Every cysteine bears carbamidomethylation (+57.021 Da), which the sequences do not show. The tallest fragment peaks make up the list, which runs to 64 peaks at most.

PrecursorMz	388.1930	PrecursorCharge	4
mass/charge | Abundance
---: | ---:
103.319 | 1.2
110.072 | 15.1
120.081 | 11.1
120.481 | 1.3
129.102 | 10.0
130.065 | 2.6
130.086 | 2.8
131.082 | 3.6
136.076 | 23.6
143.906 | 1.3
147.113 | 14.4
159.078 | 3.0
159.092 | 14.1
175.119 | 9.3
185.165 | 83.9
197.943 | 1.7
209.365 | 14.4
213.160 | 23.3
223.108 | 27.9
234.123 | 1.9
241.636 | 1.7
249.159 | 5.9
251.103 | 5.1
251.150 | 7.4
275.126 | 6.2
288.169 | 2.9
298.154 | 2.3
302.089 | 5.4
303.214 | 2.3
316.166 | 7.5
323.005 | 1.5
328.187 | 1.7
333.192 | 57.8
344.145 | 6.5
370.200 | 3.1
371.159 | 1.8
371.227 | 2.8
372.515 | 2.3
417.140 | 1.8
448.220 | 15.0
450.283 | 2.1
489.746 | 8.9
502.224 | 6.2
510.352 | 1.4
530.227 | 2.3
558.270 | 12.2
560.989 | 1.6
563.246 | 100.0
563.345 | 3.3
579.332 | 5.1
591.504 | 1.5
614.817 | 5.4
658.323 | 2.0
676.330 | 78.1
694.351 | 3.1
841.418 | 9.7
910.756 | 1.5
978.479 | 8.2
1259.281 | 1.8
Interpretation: ASYLHHFDEFKR
Posterior probability: 0.99
Calculated mass: 1548.7474 Da
Mass error: -2.9 ppm
Backbone bonds with an ion: 10 of 11
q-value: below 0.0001
Residues whose order the peaks leave open: A1-S2
Annotation: y1 at 175.119, y2 at 303.214, y3 at 450.283, y4 at 579.332, y5 at 694.351, y6 at 841.418, y7 at 978.479, y7++ at 489.746, y8++ at 558.270, y8+++ at 372.515, y9++ at 614.817, b2 at 159.078, y5-H2O at 676.330, a2 at 131.082, Imm-H at 110.072, Imm-F at 120.081, Imm-Y at 136.076

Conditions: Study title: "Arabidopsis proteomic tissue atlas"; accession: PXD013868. Sample: Arabidopsis thaliana. Sample details: strain: Columbia-0; genotype: wild type. The peptides result from digestion with trypsin. The mass spectrometer used was Q Exactive HF, with HCD as the fragmentation method.